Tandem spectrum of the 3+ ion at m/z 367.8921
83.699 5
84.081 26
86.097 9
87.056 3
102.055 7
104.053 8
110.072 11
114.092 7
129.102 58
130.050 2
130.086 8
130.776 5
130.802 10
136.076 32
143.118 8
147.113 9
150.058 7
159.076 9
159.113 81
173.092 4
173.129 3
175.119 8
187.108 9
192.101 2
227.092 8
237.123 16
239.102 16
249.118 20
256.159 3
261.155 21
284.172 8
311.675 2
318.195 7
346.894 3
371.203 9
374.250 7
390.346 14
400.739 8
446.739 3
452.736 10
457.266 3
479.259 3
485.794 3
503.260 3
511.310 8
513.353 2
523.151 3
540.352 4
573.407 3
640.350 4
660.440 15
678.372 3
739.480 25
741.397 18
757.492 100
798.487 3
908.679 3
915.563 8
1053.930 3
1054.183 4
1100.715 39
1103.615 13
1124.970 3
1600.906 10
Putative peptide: SVSAPSKKVAK (prob. 99%)
Modified residues: none; Theoretical neutral mass: 1100.6554 Da; Precursor error: -0.8 ppm; Intensity explained: 45%; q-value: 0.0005; Source protein: Double-stranded RNA-specific adenosine deaminase (ADAR, P55265); Protein positions: 659-669; Protein's organism: Homo sapiens; Order taken from the database: S1-V2, S3-A4, V9-A10
Explained peaks:
84.081: K-NH3 immonium
129.102: y1-H2O
130.086: y1-NH3
147.113: y1
159.113: y3 2+
187.108: b2
540.352: internal PSKKV
573.407: y5
660.440: y6
739.480: y7-H2O
757.492: y7
915.563: y9

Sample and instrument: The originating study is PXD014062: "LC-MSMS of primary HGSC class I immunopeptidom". The specimen is from Homo sapiens. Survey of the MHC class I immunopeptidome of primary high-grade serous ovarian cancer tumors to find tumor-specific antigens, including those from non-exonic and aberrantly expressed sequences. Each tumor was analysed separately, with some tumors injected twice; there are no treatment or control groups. Sample conditions: material: ovarian tumor tissue; clinical group: high-grade serous ovarian carcinoma; extract: MHC class I immunoprecipitated peptides (W6/32). Digestion enzyme: none used. Which instrument? Q Exactive HF.